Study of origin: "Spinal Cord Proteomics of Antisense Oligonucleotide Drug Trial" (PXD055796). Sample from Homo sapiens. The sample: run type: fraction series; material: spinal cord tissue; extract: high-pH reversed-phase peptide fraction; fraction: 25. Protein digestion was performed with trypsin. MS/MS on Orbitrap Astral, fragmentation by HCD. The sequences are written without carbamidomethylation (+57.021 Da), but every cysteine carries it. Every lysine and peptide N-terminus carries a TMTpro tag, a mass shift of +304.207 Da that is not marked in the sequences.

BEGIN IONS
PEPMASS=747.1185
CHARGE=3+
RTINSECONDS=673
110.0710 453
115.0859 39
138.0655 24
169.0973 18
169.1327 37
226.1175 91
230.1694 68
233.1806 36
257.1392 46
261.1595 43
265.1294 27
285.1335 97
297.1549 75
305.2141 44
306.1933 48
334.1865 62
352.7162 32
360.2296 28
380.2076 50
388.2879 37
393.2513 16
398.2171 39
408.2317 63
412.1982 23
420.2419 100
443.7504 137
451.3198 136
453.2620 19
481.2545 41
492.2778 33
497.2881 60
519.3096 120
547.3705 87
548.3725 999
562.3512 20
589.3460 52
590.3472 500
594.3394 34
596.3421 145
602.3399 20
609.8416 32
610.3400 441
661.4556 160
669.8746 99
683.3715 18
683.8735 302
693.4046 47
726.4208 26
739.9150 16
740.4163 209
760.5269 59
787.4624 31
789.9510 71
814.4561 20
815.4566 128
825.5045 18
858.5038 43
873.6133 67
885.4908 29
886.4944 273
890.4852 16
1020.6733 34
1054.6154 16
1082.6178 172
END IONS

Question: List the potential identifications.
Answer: DVAPQAPVHFLVIPK
Reliability: firm

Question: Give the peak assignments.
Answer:
548.3725  y2
590.3472  b3
110.0710  H immonium
610.3400  b9^2
683.8735  b10^2
886.4944  b6
740.4163  b11^2
1082.6178  b8
661.4556  y3
451.3198  y1
815.4566  b5
519.3096  b2
420.2419  b1
285.1335  int. HF
226.1175  int. PQ
297.1549  int. APQ
789.9510  b12^2
873.6133  y5
334.1865  int. PVH
497.2881  int. VHFL
760.5269  y4
693.4046  int. PVHFLV
257.1392  int. HF-CO
305.2141  whole tag
858.5038  a6
261.1595  int. FL
481.2545  int. PVHF
398.2171  int. HFL
594.3394  int. PVHFL
1020.6733  y6
787.4624  a5
360.2296  int. FLV
562.3512  a3
825.5045  y12^2
169.0973  int. AP
1054.6154  a8